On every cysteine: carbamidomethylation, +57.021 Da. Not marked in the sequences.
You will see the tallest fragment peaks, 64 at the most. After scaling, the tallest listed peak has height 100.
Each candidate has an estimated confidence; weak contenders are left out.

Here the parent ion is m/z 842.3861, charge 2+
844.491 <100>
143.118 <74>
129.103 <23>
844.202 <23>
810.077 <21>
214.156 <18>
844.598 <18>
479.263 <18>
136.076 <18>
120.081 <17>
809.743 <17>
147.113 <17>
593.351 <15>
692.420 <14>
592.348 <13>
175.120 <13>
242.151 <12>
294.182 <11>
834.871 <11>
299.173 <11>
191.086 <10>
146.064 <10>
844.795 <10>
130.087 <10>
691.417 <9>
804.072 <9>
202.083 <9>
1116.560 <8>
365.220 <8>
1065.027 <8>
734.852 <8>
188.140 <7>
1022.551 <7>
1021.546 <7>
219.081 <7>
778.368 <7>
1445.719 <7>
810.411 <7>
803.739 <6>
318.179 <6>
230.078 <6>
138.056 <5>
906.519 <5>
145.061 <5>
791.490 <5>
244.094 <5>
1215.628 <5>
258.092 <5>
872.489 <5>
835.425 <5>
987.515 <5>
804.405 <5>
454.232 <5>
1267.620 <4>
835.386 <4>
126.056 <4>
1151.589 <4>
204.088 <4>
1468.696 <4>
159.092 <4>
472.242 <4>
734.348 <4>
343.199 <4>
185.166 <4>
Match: MSGGSDEDDVVINAFK (90%)
Modified residues: none
Chemical formula: C70H110N18O28S
Backbone bonds with an ion: 7 of 15
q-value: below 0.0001
Taxon: Bombyx mori
Measured neutral mass: 1682.758 Da
Residues whose order the peaks leave open: M1-S2, G3-V10
Peak labels: imm. F = 120.081, y1-H2O = 129.103, y1-NH3 = 130.087, y1 = 147.113, a2 = 191.086, b2 = 219.081, b3-H2O = 258.092, y2 = 294.182, y3 = 365.220, y4 = 479.263, y5 = 592.348, y6 = 691.417

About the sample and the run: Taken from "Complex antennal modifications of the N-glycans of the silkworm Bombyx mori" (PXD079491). The sample derives from Bombyx mori. The sample: extract: HILIC glycopeptide enrichment, trypsin in-solution digest. For digestion, trypsin was used. Mass spectrometer Q Exactive HF, fragmentation HCD.